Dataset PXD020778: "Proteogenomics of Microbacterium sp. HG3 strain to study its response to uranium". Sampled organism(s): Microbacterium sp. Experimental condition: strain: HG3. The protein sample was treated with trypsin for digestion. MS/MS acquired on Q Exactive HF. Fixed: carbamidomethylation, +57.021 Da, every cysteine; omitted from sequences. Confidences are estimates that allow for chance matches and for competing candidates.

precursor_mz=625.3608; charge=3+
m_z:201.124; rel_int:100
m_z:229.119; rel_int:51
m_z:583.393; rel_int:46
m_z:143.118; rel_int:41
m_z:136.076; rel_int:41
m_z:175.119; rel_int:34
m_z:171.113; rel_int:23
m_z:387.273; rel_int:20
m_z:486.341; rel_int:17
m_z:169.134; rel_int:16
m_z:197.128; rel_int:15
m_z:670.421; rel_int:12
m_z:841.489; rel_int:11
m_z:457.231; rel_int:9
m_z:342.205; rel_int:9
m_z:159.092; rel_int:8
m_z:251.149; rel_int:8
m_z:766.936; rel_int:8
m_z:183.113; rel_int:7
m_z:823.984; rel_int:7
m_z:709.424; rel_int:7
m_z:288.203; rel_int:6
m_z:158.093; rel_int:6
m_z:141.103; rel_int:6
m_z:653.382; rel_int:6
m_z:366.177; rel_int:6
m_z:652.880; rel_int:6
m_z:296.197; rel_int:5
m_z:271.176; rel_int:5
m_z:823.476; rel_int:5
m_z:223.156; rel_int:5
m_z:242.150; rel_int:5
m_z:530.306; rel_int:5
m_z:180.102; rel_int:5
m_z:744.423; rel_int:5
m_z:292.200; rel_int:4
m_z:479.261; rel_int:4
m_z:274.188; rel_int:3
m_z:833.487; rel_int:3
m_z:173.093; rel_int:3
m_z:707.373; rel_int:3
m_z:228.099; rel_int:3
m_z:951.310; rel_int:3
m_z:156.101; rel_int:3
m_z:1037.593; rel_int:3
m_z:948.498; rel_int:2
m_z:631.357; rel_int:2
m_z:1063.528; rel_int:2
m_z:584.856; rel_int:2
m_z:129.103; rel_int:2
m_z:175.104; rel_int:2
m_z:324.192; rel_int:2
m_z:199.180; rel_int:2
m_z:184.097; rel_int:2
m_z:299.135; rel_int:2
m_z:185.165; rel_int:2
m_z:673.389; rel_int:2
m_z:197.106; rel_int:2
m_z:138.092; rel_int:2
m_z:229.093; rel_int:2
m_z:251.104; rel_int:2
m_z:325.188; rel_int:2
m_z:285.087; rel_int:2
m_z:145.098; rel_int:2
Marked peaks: int(IG-CO) at 143.118, int(TA-CO) at 145.098, y1-NH3+ at 158.093, int(IG) at 171.113, int(TA) at 173.093, y1+ at 175.119, a2+ at 201.124, int(LH-CO) at 223.156, b2+ at 229.119, int(LH) at 251.149, y2+ at 274.188, b3-H2O+ at 324.192, b3+ at 342.205, int(DLH) at 366.177, b4+ at 457.231, int(LDLH) at 479.261, y5+ at 530.306, y6+ at 631.357, y12++ at 652.880, y12++ isotope at 653.382, b6+ at 707.373, y13++ at 709.424, y14++ at 766.936, y15++ at 823.476, y15++ isotope at 823.984, y8+ at 841.489, y10-NH3+ at 1037.593
Potential peptides:
1) DLLDLHIGRPITAQGVR (confident)
Modified residues: none; Calculated mass: 1873.0534 Da; Error: +3.8 ppm; Backbone bonds with an ion: 10 of 16; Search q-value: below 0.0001; From protein: Malate synthase A (aceB, A0ACD4B455); Observed mass: 1873.061 Da; Order not shown by the fragments: D1-L2, I7-R9, P10-I11, A13-G15